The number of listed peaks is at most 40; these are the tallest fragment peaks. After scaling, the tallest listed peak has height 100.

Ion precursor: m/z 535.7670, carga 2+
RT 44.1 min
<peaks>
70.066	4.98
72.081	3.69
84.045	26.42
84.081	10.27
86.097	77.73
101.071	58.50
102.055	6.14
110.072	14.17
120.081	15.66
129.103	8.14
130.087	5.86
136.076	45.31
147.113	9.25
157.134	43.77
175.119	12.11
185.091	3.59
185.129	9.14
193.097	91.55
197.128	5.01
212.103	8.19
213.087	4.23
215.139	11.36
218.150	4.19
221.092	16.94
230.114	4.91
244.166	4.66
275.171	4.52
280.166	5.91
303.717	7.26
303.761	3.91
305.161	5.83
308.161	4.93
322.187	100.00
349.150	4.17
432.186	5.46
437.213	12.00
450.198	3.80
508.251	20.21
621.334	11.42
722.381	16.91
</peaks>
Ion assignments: 175.12 (y1 +R), 322.19 (y2 +F), 437.21 (y3 +D), 508.25 (y4 +A), 621.33 (y5 +L), 722.38 (y6 +T), 221.09 (b2 +GY), 349.15 (b3 +Q), 450.20 (b4 +T), 305.16 (y2-NH3), 432.19 (b4-H2O), 193.10 (a2), 157.13 (int LA-CO), 185.13 (int LA), 197.13 (int TL-H2O), 212.10 (int QT-H2O), 215.14 (int TL), 230.11 (int QT), 84.05 (immonium Q-NH3), 86.10 (immonium L/I), 101.07 (immonium Q), 120.08 (immonium F), 136.08 (immonium Y)
Interpretation: GYQTLADFR - 0.99
Precursor mass error: +0.2 ppm | Share of listed intensity explained: 85% | Bonds covered: 7 of 8 | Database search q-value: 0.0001 | Protein match: dihydroorotate oxidase (fumarate) (FTRO_0030770, A0A3F3H2A1) | Protein positions: 297-305 | Protein's organism: Fructobacillus tropaeoli | Neutral mass: 1069.519 Da | Residues the ladder does not order: G1-Y2

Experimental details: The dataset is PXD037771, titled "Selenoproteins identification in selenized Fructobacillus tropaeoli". The sample was sourced from Fructobacillus tropaeoli. Recorded for this sample: strain: CRL 2034; material: cell-free extract; medium: MRSf; time: 24 h growth; extract: size-exclusion chromatography selenium peak fraction, trypsin digest. Digestion: trypsin. Instrument used: Q Exactive HF. Fragmentation used: HCD.